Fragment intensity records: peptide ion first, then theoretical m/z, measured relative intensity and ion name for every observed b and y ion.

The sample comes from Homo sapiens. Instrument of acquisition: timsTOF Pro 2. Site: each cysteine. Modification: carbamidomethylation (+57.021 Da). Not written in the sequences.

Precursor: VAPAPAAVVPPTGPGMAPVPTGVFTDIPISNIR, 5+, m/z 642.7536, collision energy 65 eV
268.166 0.24 "b3"; 489.278 0.74 "y4"; 578.330 0.50 "b7"; 602.362 1.00 "y5"; 699.415 0.48 "y6";
812.499 0.23 "y7"; 1175.642 0.11 "y10"

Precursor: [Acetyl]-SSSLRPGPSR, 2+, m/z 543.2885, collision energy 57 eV
175.119 0.12 "y1"; 262.151 0.16 "y2"; 304.114 0.27 "b3"; 359.204 0.12 "y3"; 416.225 0.20 "y4";
417.198 0.14 "b4"; 513.278 1.00 "y5"; 573.299 0.22 "b5"; 669.379 0.09 "y6"; 670.352 0.10 "b6";
727.373 0.15 "b7"; 824.426 0.03 "b8"; 911.458 0.02 "b9"; 956.527 0.18 "y9"

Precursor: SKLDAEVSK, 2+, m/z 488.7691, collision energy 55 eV
216.134 0.50 "b2"; 234.145 0.84 "y2"; 329.218 0.43 "b3"; 333.213 1.00 "y3"; 444.245 0.17 "b4";
462.256 0.21 "y4"; 515.282 0.18 "b5"; 533.293 0.34 "y5"; 644.325 0.07 "b6"; 648.320 0.27 "y6";
743.393 0.24 "b7"; 761.404 0.84 "y7"

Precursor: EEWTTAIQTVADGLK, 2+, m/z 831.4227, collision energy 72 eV
259.092 0.29 "b2"; 317.218 0.32 "y3"; 432.245 0.19 "y4"; 445.172 0.57 "b3"; 503.282 0.37 "y5";
546.219 0.12 "b4"; 602.351 0.22 "y6"; 703.398 0.24 "y7"; 718.304 0.13 "b6"; 831.388 0.12 "b7";
831.457 0.33 "y8"; 944.541 1.00 "y9"; 1015.578 0.68 "y10"; 1116.626 0.30 "y11"; 1217.674 0.40 "y12";
1403.753 0.16 "y13"; 1515.733 0.04 "b14"

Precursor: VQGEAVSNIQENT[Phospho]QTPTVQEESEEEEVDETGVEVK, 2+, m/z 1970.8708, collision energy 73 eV
375.224 0.54 "y3"; 414.198 0.40 "b4"; 474.292 0.20 "y4"; 531.314 0.48 "y5"; 584.304 0.51 "b6";
632.361 0.67 "y6"; 761.404 0.19 "y7"; 876.431 1.00 "y8"; 898.463 0.43 "b9"; 975.499 0.46 "y9";
1026.521 0.08 "b10"; 1104.542 0.45 "y10"; 1155.564 0.19 "b11"; 1233.584 0.17 "y11"; 1269.607 0.53 "b12";
1362.627 0.72 "y12"; 1491.670 0.42 "y13"

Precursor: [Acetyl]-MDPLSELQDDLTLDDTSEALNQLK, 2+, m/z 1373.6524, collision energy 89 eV
260.197 0.41 "y2"; 289.085 0.36 "b2"; 386.138 1.00 "b3"; 388.255 0.35 "y3"; 499.222 0.45 "b4";
502.298 0.94 "y4"; 586.254 0.35 "b5"; 615.382 0.34 "y5"; 686.420 0.28 "y6"; 715.297 0.28 "b6";
815.462 0.44 "y7"; 828.381 0.60 "b7"; 902.494 0.42 "y8"; 956.439 0.11 "b8"; 1003.542 0.17 "y9";
1071.466 0.09 "b9"; 1118.569 0.28 "y10"; 1186.493 0.09 "b10"; 1233.596 0.32 "y11"; 1299.577 0.22 "b11";
1346.680 0.42 "y12"; 1400.625 0.07 "b12"; 1447.728 0.38 "y13"; 1513.709 0.06 "b13"; 1560.812 0.19 "y14";
1628.736 0.07 "b14"; 1675.839 0.20 "y15"; 1790.865 0.33 "y16"; 1844.811 0.15 "b16"; 1918.924 0.14 "y17"

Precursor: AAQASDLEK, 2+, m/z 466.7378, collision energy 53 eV
147.113 0.35 "y1"; 271.140 0.45 "b3"; 276.155 0.87 "y2"; 342.177 0.57 "b4"; 389.239 0.56 "y3";
504.266 0.66 "y4"; 591.298 0.78 "y5"; 662.336 1.00 "y6"; 790.394 0.40 "y7"

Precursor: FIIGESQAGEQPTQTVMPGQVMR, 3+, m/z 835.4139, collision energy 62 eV
261.160 0.47 "b2"; 267.147 0.35 "y4 2+"; 306.159 0.52 "y2"; 374.244 1.00 "b3"; 533.286 0.41 "y4";
687.361 0.71 "y6"; 775.398 0.52 "b7"; 801.392 0.54 "y14 2+"; 818.401 0.85 "y7"; 846.436 0.18 "b8";
917.470 0.39 "y8"; 1018.517 0.41 "y9"; 1146.576 0.18 "y10"; 1160.558 0.43 "b11"; 1344.676 0.07 "y12"

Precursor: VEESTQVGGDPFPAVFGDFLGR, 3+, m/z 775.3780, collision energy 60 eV
229.118 0.57 "b2"; 232.140 1.00 "y2"; 345.224 0.50 "y3"; 358.161 0.63 "b3"; 445.193 0.36 "b4";
492.293 0.26 "y4"; 539.788 0.62 "y10 2+"; 607.320 0.47 "y5"; 613.322 0.18 "y11 2+"; 664.341 0.50 "y6";
674.299 0.66 "b6"; 773.368 0.43 "b7"; 811.410 0.49 "y7"; 887.411 0.19 "b9"; 910.478 0.47 "y8";
981.515 0.74 "y9"; 1002.437 0.67 "b10"; 1078.568 0.63 "y10"; 1246.559 0.64 "b12"; 1322.689 0.40 "y12";
1437.716 0.48 "y13"; 1650.828 0.08 "y16"

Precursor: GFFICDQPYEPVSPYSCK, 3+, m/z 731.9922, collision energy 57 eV
307.143 0.50 "y2"; 352.166 0.39 "b3"; 371.165 0.51 "y6 2+"; 394.175 0.45 "y3"; 465.250 0.32 "b4";
469.226 0.41 "y8 2+"; 557.239 0.47 "y4"; 615.279 0.38 "y10 2+"; 625.280 0.19 "b5"; 654.292 0.53 "y5";
663.805 0.23 "y11 2+"; 741.324 0.70 "y6"; 840.392 0.30 "y7"; 868.366 0.28 "b7"; 937.445 1.00 "y8";
965.419 0.39 "b8"; 1066.487 0.24 "y9"; 1128.482 0.15 "b9"; 1229.551 0.23 "y10"; 1326.604 0.19 "y11"

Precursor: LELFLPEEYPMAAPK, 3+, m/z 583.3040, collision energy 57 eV
243.134 1.00 "b2"; 244.166 0.46 "y2"; 315.203 0.39 "y3"; 356.218 0.55 "b3"; 386.240 0.07 "y4";
503.286 0.46 "b4"; 517.280 0.67 "y5"; 614.333 0.15 "y6"; 777.396 0.55 "y7"; 906.439 0.51 "y8";
1035.482 0.07 "y9"; 1134.572 0.07 "b9"

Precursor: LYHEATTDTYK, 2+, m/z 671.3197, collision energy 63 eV
310.176 0.52 "y2"; 411.224 0.30 "y3"; 414.214 1.00 "b3"; 526.251 0.35 "y4"; 543.256 0.18 "b4";
614.293 0.27 "b5"; 627.298 0.73 "y5"; 715.341 0.45 "b6"; 728.346 0.27 "y6"; 799.383 0.73 "y7";
816.389 0.17 "b7"; 928.426 0.43 "y8"; 931.416 0.13 "b8"; 1032.463 0.39 "b9"; 1065.485 0.26 "y9";
1228.548 0.06 "y10"

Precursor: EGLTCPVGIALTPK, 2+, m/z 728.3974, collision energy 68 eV
187.071 0.31 "b2"; 244.166 0.44 "y2"; 300.155 0.38 "b3"; 401.203 0.22 "b4"; 458.297 0.28 "y4";
529.334 0.48 "y5"; 642.419 0.17 "y6"; 658.286 0.35 "b6"; 699.440 0.53 "y7"; 798.508 0.29 "y8";
814.376 0.11 "b8"; 895.561 1.00 "y9"; 927.460 0.21 "b9"; 1055.592 0.27 "y10"; 1156.639 0.12 "y11";
1212.629 0.24 "b12"